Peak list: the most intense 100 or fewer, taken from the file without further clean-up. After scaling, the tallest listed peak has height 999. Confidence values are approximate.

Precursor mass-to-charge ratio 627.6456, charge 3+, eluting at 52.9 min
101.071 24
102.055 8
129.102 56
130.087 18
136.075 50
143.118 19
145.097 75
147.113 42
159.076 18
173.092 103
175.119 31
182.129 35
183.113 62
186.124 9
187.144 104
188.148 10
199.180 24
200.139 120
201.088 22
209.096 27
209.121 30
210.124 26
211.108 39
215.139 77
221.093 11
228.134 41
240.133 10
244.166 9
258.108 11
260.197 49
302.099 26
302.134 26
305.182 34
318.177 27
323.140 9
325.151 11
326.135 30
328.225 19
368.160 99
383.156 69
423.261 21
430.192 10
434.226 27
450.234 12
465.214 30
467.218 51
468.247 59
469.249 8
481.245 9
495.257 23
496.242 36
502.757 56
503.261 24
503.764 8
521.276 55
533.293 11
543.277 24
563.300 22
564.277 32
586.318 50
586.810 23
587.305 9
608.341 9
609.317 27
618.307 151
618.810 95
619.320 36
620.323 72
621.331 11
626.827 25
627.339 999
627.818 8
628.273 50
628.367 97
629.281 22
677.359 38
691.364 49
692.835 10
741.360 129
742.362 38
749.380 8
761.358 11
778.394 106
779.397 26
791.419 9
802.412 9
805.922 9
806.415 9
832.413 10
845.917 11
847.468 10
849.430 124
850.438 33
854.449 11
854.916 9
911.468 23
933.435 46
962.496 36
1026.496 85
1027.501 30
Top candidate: TAEQLKM(ox)DVASASVESAK [near certain, 99%]
Mods: oxidation on M7
Theoretical neutral mass: 1879.9197 Da
Mass error: -2.5 ppm
Matched intensity: 25%
Backbone bonds with an ion: 13 of 17
Protein's organism: Liquorilactobacillus hordei
Peak labels: 101.071 (Imm-Q) | 102.055 (Imm-E) | 129.102 (y1-H2O) | 130.087 (y1-NH3) | 145.097 (a2) | 147.113 (y1) | 173.092 (b2) | 200.139 (y2-H2O) | 302.134 (b3) | 305.182 (y3) | 430.192 (b4) | 434.226 (y4) | 467.218 (b8^2) | 533.293 (y5) | 543.277 (b5) | 620.323 (y6) | 621.331 (y6 M+1) | 691.364 (y7) | 778.394 (y8) | 779.397 (y8 M+1) | 832.413 (y9-NH3) | 845.917 (y16-H2O^2) | 849.430 (y9) | 850.438 (y9 M+1) | 854.916 (y16^2) | 933.435 (b8)

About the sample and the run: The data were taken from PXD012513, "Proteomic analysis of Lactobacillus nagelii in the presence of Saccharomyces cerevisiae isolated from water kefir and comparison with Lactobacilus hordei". Label-free proteomics of water kefir lactic acid bacteria (Lactobacillus nagelii and Lactobacillus hordei) grown alone or in co-culture with Saccharomyces cerevisiae, to predict metabolic exchange between bacteria and yeast. Cultures were grown in water kefir medium for 10 h in triplicate; this dataset holds a single-culture L. hordei run. Digestion: trypsin. MS/MS on Q Exactive HF, fragmentation by HCD.